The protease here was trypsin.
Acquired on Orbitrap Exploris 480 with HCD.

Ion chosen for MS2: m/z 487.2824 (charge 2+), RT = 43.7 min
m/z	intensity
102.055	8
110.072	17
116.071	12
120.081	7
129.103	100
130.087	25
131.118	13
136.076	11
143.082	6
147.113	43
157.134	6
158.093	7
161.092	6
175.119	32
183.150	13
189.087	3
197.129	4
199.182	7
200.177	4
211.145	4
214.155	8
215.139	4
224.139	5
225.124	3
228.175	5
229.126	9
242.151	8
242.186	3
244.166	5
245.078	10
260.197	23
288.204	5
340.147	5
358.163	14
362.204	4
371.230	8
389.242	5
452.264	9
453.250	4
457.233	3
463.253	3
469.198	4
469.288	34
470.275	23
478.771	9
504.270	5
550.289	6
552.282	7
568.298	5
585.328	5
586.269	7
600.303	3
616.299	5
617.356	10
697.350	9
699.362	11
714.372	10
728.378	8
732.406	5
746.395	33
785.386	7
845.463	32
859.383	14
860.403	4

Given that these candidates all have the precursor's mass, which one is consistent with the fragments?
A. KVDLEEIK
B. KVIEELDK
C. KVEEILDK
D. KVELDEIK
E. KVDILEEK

KVELDEIK, labeled D.

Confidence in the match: 0.99
Peak identities:
ion	m/z
Imm-E	102.055
y1-H2O	129.103
y1-NH3	130.087
y1	147.113
a2	200.177
b2-NH3	211.145
b2	228.175
y2-H2O	242.186
y2	260.197
internal ELD	358.163
y3-H2O	371.230
y3	389.242
internal VELD	457.233
prec-NH3^2	478.771
y4	504.270
b5-NH3	568.298
b5	585.328
y5	617.356
b6-NH3	697.350
b6	714.372
y6-H2O	728.378
y6	746.395
y7	845.463